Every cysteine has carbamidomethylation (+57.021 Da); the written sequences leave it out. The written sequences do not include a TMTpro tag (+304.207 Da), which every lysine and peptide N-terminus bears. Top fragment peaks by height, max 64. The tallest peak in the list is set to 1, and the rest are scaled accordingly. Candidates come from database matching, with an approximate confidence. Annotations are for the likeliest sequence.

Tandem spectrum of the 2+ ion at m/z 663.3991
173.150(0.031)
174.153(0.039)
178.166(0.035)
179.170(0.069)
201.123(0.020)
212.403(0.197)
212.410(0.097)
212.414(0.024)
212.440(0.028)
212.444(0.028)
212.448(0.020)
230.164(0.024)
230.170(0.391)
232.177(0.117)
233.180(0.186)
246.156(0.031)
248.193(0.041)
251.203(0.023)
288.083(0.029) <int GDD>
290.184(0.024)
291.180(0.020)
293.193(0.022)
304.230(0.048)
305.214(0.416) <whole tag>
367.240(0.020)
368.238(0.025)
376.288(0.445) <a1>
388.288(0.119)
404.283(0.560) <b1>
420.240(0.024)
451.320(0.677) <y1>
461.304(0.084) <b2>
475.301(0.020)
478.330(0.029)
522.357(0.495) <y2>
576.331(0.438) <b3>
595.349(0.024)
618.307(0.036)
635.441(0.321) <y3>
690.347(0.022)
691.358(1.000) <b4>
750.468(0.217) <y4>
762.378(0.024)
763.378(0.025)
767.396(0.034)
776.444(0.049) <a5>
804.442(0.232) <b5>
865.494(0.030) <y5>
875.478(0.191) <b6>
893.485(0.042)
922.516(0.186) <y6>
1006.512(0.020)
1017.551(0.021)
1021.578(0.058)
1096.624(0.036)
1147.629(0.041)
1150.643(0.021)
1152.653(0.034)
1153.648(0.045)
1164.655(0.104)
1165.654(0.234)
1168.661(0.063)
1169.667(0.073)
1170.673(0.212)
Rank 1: VGDDIAK
Match confidence: 99%
Not ruled out: nothing close
Mods: only the fixed ones; Calculated mass: 1324.7848 Da; Share of listed intensity explained: 65%; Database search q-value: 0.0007

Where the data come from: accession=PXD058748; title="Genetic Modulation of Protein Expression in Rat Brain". Sample: Rattus norvegicus. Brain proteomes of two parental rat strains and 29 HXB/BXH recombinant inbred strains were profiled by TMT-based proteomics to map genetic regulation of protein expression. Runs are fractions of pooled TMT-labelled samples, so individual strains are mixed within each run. Sample conditions: material: whole brain. Proteins were digested with trypsin. Precursors were fragmented using HCD; instrument: Orbitrap Fusion.